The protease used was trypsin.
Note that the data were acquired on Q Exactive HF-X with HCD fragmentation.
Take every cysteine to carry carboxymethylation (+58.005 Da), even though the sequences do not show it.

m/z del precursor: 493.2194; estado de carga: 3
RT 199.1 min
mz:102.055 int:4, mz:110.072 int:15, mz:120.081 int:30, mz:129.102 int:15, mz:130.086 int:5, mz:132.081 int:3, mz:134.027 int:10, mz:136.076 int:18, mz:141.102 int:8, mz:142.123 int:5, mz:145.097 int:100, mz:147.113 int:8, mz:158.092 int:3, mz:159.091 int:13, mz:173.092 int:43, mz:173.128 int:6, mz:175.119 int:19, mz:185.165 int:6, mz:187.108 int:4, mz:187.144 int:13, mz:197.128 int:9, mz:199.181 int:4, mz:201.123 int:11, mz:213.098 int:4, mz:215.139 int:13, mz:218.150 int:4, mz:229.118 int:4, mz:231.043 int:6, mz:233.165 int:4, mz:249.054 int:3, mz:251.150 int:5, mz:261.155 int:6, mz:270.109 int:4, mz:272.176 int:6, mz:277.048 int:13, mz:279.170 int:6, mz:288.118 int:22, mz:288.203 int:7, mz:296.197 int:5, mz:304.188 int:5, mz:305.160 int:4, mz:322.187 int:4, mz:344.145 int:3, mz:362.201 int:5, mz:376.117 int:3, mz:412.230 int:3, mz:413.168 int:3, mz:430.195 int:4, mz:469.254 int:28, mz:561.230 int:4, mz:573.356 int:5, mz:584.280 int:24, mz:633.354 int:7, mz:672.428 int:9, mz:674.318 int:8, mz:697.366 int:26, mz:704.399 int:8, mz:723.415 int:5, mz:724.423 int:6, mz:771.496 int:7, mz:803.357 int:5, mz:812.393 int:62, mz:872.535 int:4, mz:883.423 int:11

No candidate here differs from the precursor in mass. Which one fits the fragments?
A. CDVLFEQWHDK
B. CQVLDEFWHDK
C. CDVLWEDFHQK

C, CDVLWEDFHQK. In terms of matched b and y ions, the counts are 3 for A, 1 for B and 6 for C.

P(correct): 0.98
Assignments: y1 147.113; y3 412.230; y5 674.318; y6 803.357; b2 277.048; b3 376.117; y1-18 129.102; y1-17 130.086; a1 134.027; a2 249.054; E immonium 102.055; H immonium 110.072; F immonium 120.081; W immonium 159.091
Another precursor seems to contribute: QSDVMIVAGTLTNK (3+), giving y2 261.155; y3 362.201; b4 430.195; b5 561.230; y6 633.354